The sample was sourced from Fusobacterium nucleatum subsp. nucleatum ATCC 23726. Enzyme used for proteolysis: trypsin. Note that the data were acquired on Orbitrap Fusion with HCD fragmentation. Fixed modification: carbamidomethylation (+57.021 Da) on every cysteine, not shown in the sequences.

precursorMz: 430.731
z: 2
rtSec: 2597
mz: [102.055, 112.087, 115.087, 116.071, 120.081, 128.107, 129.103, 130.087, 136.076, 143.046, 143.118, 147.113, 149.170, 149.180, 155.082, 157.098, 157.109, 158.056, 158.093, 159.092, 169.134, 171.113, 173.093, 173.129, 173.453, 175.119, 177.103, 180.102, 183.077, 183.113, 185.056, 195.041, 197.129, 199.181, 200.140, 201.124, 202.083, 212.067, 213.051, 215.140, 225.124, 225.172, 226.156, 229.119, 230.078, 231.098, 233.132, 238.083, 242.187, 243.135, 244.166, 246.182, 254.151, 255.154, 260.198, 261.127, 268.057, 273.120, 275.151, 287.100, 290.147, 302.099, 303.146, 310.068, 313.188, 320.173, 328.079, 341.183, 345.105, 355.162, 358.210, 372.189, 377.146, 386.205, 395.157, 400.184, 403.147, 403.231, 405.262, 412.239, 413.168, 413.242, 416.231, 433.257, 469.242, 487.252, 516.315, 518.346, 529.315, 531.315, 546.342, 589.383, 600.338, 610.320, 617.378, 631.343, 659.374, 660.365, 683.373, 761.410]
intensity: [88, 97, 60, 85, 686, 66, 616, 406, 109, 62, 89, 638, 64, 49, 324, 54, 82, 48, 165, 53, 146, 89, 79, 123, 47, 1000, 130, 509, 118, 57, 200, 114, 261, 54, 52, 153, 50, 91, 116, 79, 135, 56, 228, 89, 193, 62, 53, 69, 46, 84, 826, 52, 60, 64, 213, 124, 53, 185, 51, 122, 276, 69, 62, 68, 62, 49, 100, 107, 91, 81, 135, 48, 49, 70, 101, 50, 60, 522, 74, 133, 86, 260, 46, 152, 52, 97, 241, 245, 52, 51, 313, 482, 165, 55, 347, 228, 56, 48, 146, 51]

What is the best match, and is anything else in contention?
1. LM[+15.9949]LENPK	99%

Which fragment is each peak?
147.113 y1 | 244.166 y2 | 358.210 y3 | 487.252 y4 | 600.338 y5 | 261.127 b2 | 129.103 y1-H2O | 130.087 y1-NH3 | 226.156 y2-H2O | 341.183 y3-NH3 | 469.242 y4-H2O | 683.373 y6-CH4SO | 197.129 b2-CH4SO | 233.132 a2 | 102.055 Imm-E
Probably co-isolated: DNDLIDR (2+, m/z 430.71): 175.119 y1 | 230.078 b2 | 290.147 y2 | 345.105 b3 | 403.231 y3 | 516.315 y4 | 631.343 y5